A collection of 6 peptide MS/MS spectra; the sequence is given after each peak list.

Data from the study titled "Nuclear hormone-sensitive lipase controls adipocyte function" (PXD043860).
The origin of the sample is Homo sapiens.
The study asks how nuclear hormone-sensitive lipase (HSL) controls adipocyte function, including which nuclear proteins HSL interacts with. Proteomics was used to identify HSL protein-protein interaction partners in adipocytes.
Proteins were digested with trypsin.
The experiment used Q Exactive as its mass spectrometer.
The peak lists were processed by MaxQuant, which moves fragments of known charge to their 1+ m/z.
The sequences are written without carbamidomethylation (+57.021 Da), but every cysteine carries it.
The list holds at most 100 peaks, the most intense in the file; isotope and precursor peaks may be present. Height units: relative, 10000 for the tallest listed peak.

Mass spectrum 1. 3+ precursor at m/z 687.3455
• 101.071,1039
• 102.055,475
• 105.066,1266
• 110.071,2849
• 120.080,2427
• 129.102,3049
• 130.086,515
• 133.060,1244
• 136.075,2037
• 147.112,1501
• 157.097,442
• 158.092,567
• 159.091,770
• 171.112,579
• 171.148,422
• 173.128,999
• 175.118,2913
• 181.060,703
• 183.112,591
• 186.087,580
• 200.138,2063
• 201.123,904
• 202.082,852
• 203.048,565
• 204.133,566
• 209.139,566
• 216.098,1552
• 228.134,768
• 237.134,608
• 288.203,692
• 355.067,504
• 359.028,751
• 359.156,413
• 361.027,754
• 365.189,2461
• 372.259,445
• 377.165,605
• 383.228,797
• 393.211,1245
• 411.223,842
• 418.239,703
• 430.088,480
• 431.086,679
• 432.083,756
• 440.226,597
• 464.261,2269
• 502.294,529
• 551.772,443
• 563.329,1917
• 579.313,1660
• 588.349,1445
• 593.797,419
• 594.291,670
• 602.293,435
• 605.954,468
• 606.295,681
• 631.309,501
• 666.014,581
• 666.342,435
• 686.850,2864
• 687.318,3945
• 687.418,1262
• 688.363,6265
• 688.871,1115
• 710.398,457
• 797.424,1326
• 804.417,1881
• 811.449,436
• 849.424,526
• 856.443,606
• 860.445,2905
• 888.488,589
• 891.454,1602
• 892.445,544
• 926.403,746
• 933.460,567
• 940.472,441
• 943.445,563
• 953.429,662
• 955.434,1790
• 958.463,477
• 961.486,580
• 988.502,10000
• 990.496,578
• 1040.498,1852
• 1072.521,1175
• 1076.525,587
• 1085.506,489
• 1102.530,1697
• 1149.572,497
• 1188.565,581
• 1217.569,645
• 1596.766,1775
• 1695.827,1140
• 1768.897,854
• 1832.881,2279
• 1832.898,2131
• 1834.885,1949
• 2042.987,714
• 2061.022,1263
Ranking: {"NLHVVFTM(ox)NPSSEGLKDR": "confident"}
Chemical formula: C88H142N26O29S
Protein's organism: Homo sapiens
Peak annotations: 175.12 = y1; 418.24 = y3; 588.35 = y5; 804.42 = y7; 891.45 = y8; 988.50 = y9; 1102.53 = y10; 551.77 = y10²⁺; 1596.77 = y14; 1695.83 = y15; 1832.90 = y16; 228.13 = b2; 365.19 = b3; 464.26 = b4; 563.33 = b5; 710.40 = b6; 811.45 = b7; 958.46 = b8; 1072.52 = b9; 943.45 = b17²⁺; 158.09 = y1-NH3; 1085.51 = y10-NH3; 1768.90 = y16-CH4SO; 940.47 = b8-H2O; 200.14 = a2; 666.01 = p-CH4SO³⁺; 171.11 = internal GL; 209.14 = internal HV-CO; 237.13 = internal HV; 102.06 = imm E; 110.07 = imm H; 120.08 = imm F; 666.34 = p-CH4SO³⁺ 13C

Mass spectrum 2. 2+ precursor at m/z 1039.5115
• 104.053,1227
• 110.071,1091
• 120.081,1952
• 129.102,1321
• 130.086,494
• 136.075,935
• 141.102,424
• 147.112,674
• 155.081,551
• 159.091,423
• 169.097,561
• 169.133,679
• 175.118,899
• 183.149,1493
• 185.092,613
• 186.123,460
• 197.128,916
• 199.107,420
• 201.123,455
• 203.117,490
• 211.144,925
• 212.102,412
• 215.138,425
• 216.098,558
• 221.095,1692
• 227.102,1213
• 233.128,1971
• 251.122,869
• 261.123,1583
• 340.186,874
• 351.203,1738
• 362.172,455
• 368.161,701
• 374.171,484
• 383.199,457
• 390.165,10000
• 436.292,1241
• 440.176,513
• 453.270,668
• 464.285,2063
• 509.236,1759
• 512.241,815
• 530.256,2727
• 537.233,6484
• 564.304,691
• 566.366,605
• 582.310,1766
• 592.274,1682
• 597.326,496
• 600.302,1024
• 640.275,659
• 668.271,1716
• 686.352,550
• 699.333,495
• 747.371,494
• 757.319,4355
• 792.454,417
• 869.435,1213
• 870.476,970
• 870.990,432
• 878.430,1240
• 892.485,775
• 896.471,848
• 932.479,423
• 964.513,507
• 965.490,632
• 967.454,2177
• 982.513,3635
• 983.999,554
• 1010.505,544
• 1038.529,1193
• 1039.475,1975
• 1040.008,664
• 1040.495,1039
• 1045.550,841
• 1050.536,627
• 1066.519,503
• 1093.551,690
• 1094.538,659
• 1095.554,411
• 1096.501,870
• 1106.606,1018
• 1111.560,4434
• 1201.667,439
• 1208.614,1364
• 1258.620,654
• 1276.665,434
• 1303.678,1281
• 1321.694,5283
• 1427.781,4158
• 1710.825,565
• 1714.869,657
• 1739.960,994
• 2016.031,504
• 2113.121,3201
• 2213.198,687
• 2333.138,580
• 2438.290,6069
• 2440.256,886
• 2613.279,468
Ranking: {"TNGKEPELLEPIPYEFMA": "confident"}
Chemical formula: C95H144N20O30S
Protein's organism: Homo sapiens
Peak annotations: 221.10 = y2; 368.16 = y3; 757.32 = y6; 967.45 = y8; 1096.50 = y9; 216.10 = b2; 530.26 = b5; 869.44 = b8; 982.51 = b9; 1111.56 = b10; 1208.61 = b11; 1321.69 = b12; 1710.83 = b15; 383.20 = b4-H2O; 512.24 = b5-H2O; 964.51 = b9-H2O; 965.49 = b9-NH3; 1093.55 = b10-H2O; 1094.54 = b10-NH3; 1303.68 = b12-H2O; 340.19 = internal PEL; 390.17 = internal PYE; 453.27 = internal PELL; 537.23 = internal PYEF; 582.31 = internal PELLE; 600.30 = internal PIPYE; 668.27 = internal PYEFM; 747.37 = internal PIPYEF; 104.05 = imm M; 120.08 = imm F; 136.08 = imm Y

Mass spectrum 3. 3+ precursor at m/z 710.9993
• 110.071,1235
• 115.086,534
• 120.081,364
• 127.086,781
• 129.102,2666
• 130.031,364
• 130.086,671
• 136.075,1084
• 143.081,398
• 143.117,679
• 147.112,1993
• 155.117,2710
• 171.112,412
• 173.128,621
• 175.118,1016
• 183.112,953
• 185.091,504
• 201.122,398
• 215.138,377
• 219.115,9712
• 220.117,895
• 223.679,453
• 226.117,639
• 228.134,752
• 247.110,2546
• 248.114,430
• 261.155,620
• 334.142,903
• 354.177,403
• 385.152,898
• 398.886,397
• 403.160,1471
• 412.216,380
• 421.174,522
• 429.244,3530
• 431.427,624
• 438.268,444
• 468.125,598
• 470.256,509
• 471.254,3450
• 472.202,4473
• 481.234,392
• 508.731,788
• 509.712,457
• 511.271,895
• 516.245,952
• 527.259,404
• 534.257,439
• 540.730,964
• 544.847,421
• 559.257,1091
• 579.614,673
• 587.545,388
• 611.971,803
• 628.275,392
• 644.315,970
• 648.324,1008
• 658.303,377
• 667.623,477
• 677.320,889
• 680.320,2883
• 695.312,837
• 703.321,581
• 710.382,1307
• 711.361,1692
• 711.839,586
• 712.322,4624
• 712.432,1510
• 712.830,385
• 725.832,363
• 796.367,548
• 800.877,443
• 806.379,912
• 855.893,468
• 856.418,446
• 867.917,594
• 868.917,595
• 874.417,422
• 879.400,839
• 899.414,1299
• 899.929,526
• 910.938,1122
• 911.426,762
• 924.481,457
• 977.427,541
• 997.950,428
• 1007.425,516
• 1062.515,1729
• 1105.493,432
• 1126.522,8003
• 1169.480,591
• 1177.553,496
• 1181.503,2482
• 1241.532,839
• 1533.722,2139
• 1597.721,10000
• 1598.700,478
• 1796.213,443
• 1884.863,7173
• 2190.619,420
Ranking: {"M(ox)VSSLPSTADPSHQTM(ox)PANK": "fairly confident"}
Chemical formula: C87H143N25O33S2
Protein's organism: Homo sapiens
Peak annotations: 147.11 = y1; 261.16 = y2; 429.24 = y4; 677.32 = y6; 1126.52 = y10; 1241.53 = y11; 1597.72 = y15; 855.89 = y16²⁺; 899.41 = y17²⁺; 1884.86 = y18; 247.11 = b2; 334.14 = b3; 421.17 = b4; 534.26 = b5; 129.10 = y1-H2O; 130.09 = y1-NH3; 412.22 = y4-NH3; 559.26 = y5-NH3; 1177.55 = y11-CH4SO; 1533.72 = y15-CH4SO; 183.11 = b2-CH4SO; 403.16 = b4-H2O; 470.26 = b5-CH4SO; 516.25 = b5-H2O; 219.12 = a2; 173.13 = internal SL-CO; 185.09 = internal PS; 201.12 = internal SL; 472.20 = internal PSTAD; 110.07 = imm H; 220.12 = a2 13C; 248.11 = b2 13C

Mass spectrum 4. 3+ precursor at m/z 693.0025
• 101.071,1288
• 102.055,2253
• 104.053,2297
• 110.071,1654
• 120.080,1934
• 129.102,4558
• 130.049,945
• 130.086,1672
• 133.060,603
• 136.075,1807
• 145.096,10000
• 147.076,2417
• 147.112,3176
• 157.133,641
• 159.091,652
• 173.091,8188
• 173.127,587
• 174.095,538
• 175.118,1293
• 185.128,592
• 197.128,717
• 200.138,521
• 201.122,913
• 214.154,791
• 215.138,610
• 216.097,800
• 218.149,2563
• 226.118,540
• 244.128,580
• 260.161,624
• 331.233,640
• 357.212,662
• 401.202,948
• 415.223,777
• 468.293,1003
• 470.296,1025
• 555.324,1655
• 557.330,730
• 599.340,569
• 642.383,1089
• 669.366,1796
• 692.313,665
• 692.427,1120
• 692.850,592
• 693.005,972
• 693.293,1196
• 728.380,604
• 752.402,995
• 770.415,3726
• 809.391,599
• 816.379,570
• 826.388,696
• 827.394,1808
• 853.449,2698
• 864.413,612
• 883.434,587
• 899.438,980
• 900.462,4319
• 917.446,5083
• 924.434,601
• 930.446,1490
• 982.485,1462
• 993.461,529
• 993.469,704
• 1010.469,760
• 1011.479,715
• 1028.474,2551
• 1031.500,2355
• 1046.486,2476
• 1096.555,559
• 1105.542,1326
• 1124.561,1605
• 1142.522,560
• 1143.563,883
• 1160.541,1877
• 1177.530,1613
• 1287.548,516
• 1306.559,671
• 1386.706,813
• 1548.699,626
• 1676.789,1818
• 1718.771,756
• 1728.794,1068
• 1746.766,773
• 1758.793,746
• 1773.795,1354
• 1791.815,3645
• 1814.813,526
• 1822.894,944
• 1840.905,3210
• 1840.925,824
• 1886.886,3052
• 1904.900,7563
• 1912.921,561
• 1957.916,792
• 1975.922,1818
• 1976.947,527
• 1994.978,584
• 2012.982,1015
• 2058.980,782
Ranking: {"TALDKIEEMEM(ox)TNSHLAK": "confident"}
Chemical formula: C86H145N23O32S2
Protein's organism: Homo sapiens
Peak annotations: 147.11 = y1; 218.15 = y2; 331.23 = y3; 468.29 = y4; 555.32 = y5; 669.37 = y6; 770.42 = y7; 917.45 = y8; 1046.49 = y9; 1177.53 = y10; 1306.56 = y11; 1548.70 = y13; 1676.79 = y14; 1791.82 = y15; 1904.90 = y16; 1975.92 = y17; 173.09 = b2; 401.20 = b4; 642.38 = b6; 900.46 = b8; 1031.50 = b9; 1160.54 = b10; 1746.77 = b15; 129.10 = y1-H2O; 130.09 = y1-NH3; 200.14 = y2-H2O; 201.12 = y2-NH3; 752.40 = y7-H2O; 853.45 = y8-CH4SO; 899.44 = y8-H2O; 982.49 = y9-CH4SO; 1028.47 = y9-H2O; 1773.80 = y15-H2O; 1840.91 = y16-CH4SO; 1886.89 = y16-H2O; 1957.92 = y17-H2O; 883.43 = b8-NH3; 1142.52 = b10-H2O; 145.10 = a2; 1718.77 = a15; 157.13 = internal AL-CO; 185.13 = internal AL; 216.10 = internal TN; 244.13 = internal DK; 357.21 = internal LDK; 470.30 = internal LDKI; 102.06 = imm E; 104.05 = imm M; 110.07 = imm H; 174.10 = b2 13C

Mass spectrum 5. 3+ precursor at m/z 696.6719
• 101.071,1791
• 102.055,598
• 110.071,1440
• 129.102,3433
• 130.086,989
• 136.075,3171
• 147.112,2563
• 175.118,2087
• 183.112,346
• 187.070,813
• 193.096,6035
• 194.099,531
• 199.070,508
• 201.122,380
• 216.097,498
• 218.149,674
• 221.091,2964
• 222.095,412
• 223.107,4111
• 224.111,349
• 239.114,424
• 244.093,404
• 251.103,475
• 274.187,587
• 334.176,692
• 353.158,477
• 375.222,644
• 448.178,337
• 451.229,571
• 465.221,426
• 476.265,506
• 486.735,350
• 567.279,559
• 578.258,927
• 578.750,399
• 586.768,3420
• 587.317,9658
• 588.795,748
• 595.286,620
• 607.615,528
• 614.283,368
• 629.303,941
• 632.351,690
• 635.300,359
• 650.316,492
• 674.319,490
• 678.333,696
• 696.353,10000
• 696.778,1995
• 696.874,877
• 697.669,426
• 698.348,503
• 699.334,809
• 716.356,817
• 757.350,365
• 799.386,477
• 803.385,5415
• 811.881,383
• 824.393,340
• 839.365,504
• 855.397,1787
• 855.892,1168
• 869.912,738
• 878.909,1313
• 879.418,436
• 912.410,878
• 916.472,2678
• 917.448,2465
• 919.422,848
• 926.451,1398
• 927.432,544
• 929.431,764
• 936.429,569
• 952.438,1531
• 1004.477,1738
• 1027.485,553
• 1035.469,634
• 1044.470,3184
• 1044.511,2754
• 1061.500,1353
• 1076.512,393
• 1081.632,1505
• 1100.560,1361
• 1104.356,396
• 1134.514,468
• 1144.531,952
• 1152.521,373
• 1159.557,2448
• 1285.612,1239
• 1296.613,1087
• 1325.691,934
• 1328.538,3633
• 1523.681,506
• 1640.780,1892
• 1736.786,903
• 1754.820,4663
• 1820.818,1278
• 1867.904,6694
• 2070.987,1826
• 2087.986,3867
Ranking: {"GYLNKDTHDQLSEPSEVR": "confident"}
Chemical formula: C88H138N26O33
Protein's organism: Homo sapiens
Peak annotations: 175.12 = y1; 274.19 = y2; 587.32 = y5; 716.36 = y6; 803.39 = y7; 916.47 = y8; 1159.56 = y10; 1296.61 = y11; 699.33 = y12²⁺; 1640.78 = y14; 1754.82 = y15; 1867.90 = y16; 221.09 = b2; 334.18 = b3; 465.22 = b8²⁺; 1044.47 = b9; 586.77 = b10²⁺; 1285.61 = b11; 698.35 = y6-H2O; 811.88 = y14-H2O²⁺; 674.32 = b6-NH3; 912.41 = b8-NH3; 578.26 = b10-NH3²⁺; 193.10 = a2; 2087.99 = p; 183.11 = internal LS-H2O; 201.12 = internal LS; 216.10 = internal DQ-CO; 239.11 = internal TH; 244.09 = internal DQ; 101.07 = imm Q; 102.06 = imm E; 110.07 = imm H; 136.08 = imm Y; 194.10 = a2 13C; 222.10 = b2 13C

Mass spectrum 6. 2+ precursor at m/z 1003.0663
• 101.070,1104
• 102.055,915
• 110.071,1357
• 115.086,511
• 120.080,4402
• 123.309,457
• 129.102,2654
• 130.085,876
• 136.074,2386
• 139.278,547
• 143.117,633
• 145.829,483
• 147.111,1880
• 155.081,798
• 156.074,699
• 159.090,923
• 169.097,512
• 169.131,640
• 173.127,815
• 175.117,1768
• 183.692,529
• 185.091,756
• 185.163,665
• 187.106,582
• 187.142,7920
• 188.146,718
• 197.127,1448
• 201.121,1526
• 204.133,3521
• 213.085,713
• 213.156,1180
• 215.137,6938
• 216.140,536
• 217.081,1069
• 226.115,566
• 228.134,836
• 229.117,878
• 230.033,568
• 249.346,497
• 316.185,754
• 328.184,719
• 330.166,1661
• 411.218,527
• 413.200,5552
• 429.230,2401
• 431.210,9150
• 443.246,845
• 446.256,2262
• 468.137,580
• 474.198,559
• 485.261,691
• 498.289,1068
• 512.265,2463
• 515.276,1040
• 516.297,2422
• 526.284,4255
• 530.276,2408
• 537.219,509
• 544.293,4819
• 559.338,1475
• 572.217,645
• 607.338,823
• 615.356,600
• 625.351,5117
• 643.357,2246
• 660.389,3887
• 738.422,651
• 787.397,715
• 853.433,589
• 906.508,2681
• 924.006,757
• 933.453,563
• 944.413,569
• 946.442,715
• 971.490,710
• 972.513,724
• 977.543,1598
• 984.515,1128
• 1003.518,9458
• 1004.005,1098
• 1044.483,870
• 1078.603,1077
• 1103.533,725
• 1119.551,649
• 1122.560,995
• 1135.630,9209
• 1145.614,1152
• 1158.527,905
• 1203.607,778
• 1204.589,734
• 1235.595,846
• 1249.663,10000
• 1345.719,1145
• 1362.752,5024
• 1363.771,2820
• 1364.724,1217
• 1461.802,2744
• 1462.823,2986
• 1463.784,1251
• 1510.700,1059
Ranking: {"TITDIVLNGTAFVTLEIGK": "confident"}
Chemical formula: C91H153N21O29
Protein's organism: Homo sapiens
Peak annotations: 147.11 = y1; 204.13 = y2; 446.26 = y4; 559.34 = y5; 660.39 = y6; 906.51 = y8; 977.54 = y9; 1078.60 = y10; 1135.63 = y11; 1249.66 = y12; 1362.75 = y13; 1461.80 = y14; 215.14 = b2; 316.19 = b3; 431.21 = b4; 544.29 = b5; 643.36 = b6; 1345.72 = b13; 129.10 = y1-H2O; 130.09 = y1-NH3; 187.11 = y2-NH3; 429.23 = y4-NH3; 197.13 = b2-H2O; 413.20 = b4-H2O; 526.28 = b5-H2O; 625.35 = b6-H2O; 738.42 = b7-H2O; 187.14 = a2; 516.30 = a5; 173.13 = internal VT-CO; 185.16 = internal IV-CO; 201.12 = internal VT; 213.16 = internal IV; 217.08 = internal TD; 228.13 = internal LN; 229.12 = internal DI; 328.18 = internal DIV; 330.17 = internal ITD; 443.25 = internal ITDI; 102.06 = imm E; 120.08 = imm F; 188.15 = a2 13C; 216.14 = b2 13C